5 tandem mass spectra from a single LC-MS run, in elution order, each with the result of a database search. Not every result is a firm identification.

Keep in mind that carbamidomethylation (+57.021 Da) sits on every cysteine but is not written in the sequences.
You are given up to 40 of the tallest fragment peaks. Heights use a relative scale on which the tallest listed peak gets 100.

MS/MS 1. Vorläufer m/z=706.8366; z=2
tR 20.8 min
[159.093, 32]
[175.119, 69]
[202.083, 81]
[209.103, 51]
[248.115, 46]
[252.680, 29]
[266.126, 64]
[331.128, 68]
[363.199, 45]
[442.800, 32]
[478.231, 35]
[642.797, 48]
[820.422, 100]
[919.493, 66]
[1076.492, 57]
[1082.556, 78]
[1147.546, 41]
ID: SNEYVTQLN[Deamidated]STR (98%)
Calculated mass: 1411.6579 Da | Measured neutral mass: 1411.659 Da | Residues the ladder does not order: S1-N2, T6-L8, S10-T11
Peak annotations:
* 175.119 = y1
* 363.199 = y3
* 478.231 = y4
* 820.422 = y7
* 919.493 = y8
* 1082.556 = y9
* 202.083 = b2
* 331.128 = b3

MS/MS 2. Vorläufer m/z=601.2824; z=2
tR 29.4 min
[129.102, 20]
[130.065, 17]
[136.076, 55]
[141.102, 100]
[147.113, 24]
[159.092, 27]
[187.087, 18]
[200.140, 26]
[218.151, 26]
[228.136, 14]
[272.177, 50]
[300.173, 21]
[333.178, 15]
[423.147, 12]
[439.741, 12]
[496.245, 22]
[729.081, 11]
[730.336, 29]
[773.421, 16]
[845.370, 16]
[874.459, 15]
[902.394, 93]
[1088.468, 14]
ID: LWGN[Deamidated]SFYDAK (98%)
Calculated mass: 1200.5451 Da | Measured neutral mass: 1200.550 Da | Residues the ladder does not order: S5-F6
Peak annotations:
* 147.113 = y1
* 218.151 = y2
* 333.178 = y3
* 496.245 = y4
* 730.336 = y6
* 845.370 = y7
* 902.394 = y8
* 1088.468 = y9
* 300.173 = b2
* 129.102 = y1-H2O
* 200.140 = y2-H2O
* 272.177 = a2
* 136.076 = immonium Y
* 159.092 = immonium W

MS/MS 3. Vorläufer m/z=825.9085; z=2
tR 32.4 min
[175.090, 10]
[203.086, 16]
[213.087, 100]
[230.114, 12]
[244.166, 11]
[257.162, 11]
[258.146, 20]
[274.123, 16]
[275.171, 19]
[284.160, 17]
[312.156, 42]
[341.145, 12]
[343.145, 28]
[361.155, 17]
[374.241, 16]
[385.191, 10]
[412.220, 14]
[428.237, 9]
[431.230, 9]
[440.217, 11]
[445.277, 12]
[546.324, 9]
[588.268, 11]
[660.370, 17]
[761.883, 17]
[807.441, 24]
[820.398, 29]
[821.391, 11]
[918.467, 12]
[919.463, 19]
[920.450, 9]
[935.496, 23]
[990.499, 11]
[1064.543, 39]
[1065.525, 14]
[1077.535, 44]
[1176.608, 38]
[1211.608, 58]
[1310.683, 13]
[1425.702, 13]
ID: MAASIVSAVSNFNNPK at M+1 (50%)
Measured neutral mass: 1649.802 Da (M+1 peak)
Peak annotations:
* 244.166 = y2
* 820.398 = y7
* 919.463 = y8
* 990.499 = y9
* 1077.535 = y10
* 1176.608 = y11
* 203.086 = b2
* 274.123 = b3
* 361.155 = b4
* 343.145 = b4-H2O
* 175.090 = a2
* 230.114 = int(AAS)
* 258.146 = int(VSA)

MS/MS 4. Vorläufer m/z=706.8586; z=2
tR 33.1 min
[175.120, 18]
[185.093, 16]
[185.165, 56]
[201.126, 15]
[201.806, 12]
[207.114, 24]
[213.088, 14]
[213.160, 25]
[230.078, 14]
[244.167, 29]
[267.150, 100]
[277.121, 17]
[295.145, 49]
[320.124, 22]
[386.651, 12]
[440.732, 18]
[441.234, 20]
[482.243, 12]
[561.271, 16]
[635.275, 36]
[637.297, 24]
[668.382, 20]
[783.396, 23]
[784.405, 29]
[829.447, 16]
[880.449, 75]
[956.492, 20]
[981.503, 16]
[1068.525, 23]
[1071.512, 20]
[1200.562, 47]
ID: IVEDATAYLFDR (90%)
Calculated mass: 1411.6983 Da | Measured neutral mass: 1411.703 Da | Residues the ladder does not order: I1-V2, A5-T6, A7-D11
Peak annotations:
* 175.120 = y1
* 784.405 = y6
* 956.492 = y8
* 1071.512 = y9
* 1200.562 = y10
* 213.160 = b2
* 185.165 = a2

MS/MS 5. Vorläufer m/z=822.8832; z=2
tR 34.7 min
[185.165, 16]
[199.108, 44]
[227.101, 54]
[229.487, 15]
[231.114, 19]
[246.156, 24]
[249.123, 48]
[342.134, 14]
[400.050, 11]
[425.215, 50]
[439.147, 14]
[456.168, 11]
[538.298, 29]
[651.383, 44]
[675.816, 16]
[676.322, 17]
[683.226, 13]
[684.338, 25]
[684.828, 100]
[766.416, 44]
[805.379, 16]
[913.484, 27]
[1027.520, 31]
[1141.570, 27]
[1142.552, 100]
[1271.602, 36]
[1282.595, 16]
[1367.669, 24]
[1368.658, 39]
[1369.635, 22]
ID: EFPEN[Deamidated]NFDLIYSR (95%)
Calculated mass: 1643.7468 Da | Measured neutral mass: 1643.752 Da | Residues the ladder does not order: E1-F2, Y11-R13
Peak annotations:
* 425.215 = y3
* 538.298 = y4
* 651.383 = y5
* 766.416 = y6
* 913.484 = y7
* 1027.520 = y8
* 1142.552 = y9
* 1271.602 = y10
* 1368.658 = y11
* 684.828 = y11²⁺
* 675.816 = y11-H2O²⁺
* 676.322 = y11-NH3²⁺
* 249.123 = a2
* 199.108 = int(PE-CO)
* 227.101 = int(PE)

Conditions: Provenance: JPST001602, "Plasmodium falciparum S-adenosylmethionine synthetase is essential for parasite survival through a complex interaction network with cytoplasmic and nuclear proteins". The study characterises S-adenosylmethionine synthetase (PfSAMS) of Plasmodium falciparum with a conditional knockdown and proximity-dependent biotin identification (BioID). Parasite lines expressing PfSAMS fused to GFP-BirA were biotin-labelled, and biotinylated proteins from schizonts or gametocytes were enriched on streptavidin and compared with controls to define the PfSAMS interaction network. Sample details: organism: Plasmodium falciparum; strain: NF54; extract: streptavidin pull-down of biotinylated proteins; method: nanoLC-MS/MS Orbitrap Exploris 480 DDA positive mode. Protein cleavage by trypsin. Note that fragmentation was by HCD.